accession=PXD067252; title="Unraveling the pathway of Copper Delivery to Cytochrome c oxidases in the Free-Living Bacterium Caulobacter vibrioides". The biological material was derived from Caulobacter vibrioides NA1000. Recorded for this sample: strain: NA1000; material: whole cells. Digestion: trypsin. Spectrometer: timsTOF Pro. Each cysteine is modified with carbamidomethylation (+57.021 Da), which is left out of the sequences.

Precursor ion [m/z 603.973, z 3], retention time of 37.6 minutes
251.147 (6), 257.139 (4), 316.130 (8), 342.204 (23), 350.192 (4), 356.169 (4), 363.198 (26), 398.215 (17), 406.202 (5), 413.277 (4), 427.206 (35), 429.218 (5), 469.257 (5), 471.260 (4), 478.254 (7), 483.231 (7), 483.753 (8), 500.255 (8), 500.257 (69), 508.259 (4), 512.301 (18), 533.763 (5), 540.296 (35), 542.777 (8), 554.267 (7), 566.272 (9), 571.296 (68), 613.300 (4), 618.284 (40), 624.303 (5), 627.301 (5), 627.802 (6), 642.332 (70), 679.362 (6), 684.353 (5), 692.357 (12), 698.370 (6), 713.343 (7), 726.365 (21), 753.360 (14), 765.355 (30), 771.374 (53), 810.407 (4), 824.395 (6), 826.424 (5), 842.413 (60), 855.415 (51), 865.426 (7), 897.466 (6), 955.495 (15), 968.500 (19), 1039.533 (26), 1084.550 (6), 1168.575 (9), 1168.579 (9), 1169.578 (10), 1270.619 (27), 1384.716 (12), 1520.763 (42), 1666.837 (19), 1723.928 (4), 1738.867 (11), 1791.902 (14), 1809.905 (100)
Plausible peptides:
1) AAFHLWEIAEAAHSTR 99%
Chemical formula: C82H120N24O23 | Share of listed intensity explained: 76% | Source protein: Citrate lyase beta chain/citryl-CoA lyase subunit (CCNA_03774, A0A0H3CCF9) | Protein's organism: Caulobacter vibrioides | Precursor neutral mass: 1808.897 Da
Annotation:
251.147 6 none
257.139 4 none
316.130 8 internal-WE
342.204 23 none
350.192 4 none
356.169 4 internal-AFH
363.198 26 y3
398.215 17 none
406.202 5 none
413.277 4 none
427.206 35 b4
429.218 5 none
469.257 5 internal-AFHL
471.260 4 none
478.254 7 y9^2+
483.231 7 y4-NH3
483.753 8 none
500.255 8 none
500.257 69 y4
508.259 4 none
512.301 18 a5
533.763 5 y10-H2O^2+
540.296 35 b5
542.777 8 y10^2+
554.267 7 y5-NH3
566.272 9 internal-HLWE
571.296 68 y5
613.300 4 none
618.284 40 none
624.303 5 none
627.301 5 y11-NH3^2+
627.802 6 y11-NH3^2+ 13C
642.332 70 y6
679.362 6 none
684.353 5 none
692.357 12 y12^2+
698.370 6 none
713.343 7 none
726.365 21 b6
753.360 14 y7-H2O
765.355 30 none
771.374 53 y7
810.407 4 none
824.395 6 y8-H2O
826.424 5 none
842.413 60 y8
855.415 51 b7
865.426 7 none
897.466 6 none
955.495 15 y9
968.500 19 b8
1039.533 26 b9
1084.550 6 y10
1168.575 9 none
1168.579 9 b10
1169.578 10 b10 13C
1270.619 27 y11
1384.716 12 none
1520.763 42 y13
1666.837 19 none
1723.928 4 none
1738.867 11 y15
1791.902 14 none
1809.905 100 prec